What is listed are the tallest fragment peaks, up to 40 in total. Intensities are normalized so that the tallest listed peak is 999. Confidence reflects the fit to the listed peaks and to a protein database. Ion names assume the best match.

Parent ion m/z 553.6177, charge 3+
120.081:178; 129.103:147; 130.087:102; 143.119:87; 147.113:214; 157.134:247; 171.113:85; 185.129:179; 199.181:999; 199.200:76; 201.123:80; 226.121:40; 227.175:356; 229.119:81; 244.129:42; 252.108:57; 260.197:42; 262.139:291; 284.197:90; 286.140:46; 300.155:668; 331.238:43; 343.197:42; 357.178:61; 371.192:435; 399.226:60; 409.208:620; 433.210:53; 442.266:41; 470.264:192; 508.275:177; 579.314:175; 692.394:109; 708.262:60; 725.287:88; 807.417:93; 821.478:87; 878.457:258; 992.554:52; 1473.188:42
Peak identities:
* 147.11 = y1 +K
* 260.20 = y2 +L
* 331.24 = y3 +A
* 821.48 = y7
* 252.11 = b2 +NH
* 725.29 = b6
* 129.10 = y1-H2O
* 130.09 = y1-NH3
* 708.26 = b6-NH3
* 120.08 = Imm-F
Putative IDs:
1) NHETNELLETFALK (confidence 90%)
PTMs: none
Elemental formula: C73H115N19O25
Bonds covered: 6 of 13
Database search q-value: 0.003
Source protein: Aconitate hydratase B (acnB, B4F0Y3)
Position in protein: 318-331
Taxon: Proteus mirabilis
Observed mass: 1657.831 Da
Residues whose order the peaks leave open: N1-H2, E3-E6, L8-F11

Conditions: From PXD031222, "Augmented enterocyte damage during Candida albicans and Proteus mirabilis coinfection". The study's record names Candida albicans and Proteus mirabilis HI4320. Conditions of this sample: strain: HI4320; medium: KBM cell culture medium; treatment: none (unconditioned medium); time: 5 h. Peptides were produced with trypsin as the protease. Analysis was carried out on Q Exactive HF.